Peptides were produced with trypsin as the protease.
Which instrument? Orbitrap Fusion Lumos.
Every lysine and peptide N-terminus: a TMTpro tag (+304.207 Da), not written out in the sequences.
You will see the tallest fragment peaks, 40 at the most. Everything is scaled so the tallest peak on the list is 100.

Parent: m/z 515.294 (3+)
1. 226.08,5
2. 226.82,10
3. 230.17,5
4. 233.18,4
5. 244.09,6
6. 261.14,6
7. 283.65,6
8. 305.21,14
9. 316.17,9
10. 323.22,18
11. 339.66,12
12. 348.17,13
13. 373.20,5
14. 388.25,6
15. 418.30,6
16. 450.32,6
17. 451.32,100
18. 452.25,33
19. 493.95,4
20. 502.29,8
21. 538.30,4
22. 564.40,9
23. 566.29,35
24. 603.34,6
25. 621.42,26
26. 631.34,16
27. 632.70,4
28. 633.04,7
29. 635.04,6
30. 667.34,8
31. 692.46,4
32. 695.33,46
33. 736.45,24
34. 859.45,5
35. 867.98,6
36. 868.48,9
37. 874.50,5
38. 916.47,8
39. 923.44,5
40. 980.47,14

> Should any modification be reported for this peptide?
Yes, the peptide bears oxidation on M1.

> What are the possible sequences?
M[+15.9949]NELDGIK
Est. probability: 99%

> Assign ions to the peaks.
y1 at 451.32, y2 at 564.40, y3 at 621.42, y4 at 736.45, b1 at 452.25, b2 at 566.29, b3 at 695.33, b5 at 923.44, b6 at 980.47, b2-CH4SO at 502.29, b3-CH4SO at 631.34, b5-CH4SO at 859.45, b6-CH4SO at 916.47, a2 at 538.30, a3 at 667.34, int NE-H2O at 226.08, int NE at 244.09, whole tag at 305.21

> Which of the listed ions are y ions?
y1, y2, y3 and y4.

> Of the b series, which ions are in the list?
b1, b2, b3, b5 and b6.